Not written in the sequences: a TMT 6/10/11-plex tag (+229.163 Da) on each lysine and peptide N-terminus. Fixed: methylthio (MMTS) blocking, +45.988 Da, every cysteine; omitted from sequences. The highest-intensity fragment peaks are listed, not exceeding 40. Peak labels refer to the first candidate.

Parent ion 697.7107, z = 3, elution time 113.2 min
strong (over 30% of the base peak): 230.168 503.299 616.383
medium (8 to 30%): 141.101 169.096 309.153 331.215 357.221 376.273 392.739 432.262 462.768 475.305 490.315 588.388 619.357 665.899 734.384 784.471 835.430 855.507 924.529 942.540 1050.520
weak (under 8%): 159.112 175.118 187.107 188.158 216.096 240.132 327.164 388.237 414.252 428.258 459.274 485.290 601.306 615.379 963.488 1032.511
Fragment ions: 376.273 = y1; 490.315 = y2; 619.357 = y3; 734.384 = y4; 835.430 = y5; 963.488 = y6; 1050.520 = y7; 331.215 = b1; 432.262 = b2; 503.299 = b3; 616.383 = b4; 784.471 = b6; 855.507 = b7; 942.540 = b8; 1032.511 = y7-H2O; 414.252 = b2-H2O; 485.290 = b3-H2O; 924.529 = b8-H2O; 475.305 = a3; 588.388 = a4; 141.101 = internal PA-CO; 159.112 = internal SV-CO; 169.096 = internal PA; 187.107 = internal SV; 216.096 = internal SQ; 240.132 = internal PAA; 327.164 = internal PAAS; 230.168 = cleaved tag
Interpretation: TTALPAASVSQTDENK
Posterior probability: 0.99
Calculated mass: 2090.1261 Da; Precursor mass error: -7.6 ppm; Cleavages seen: 14 of 15; Residues the ladder does not order: P5-A6

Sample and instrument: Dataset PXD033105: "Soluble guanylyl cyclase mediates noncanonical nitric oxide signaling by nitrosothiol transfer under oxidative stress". The study's record names Mus musculus and Rattus norvegicus. Peptides were produced with trypsin as the protease. The instrument was Q Exactive HF.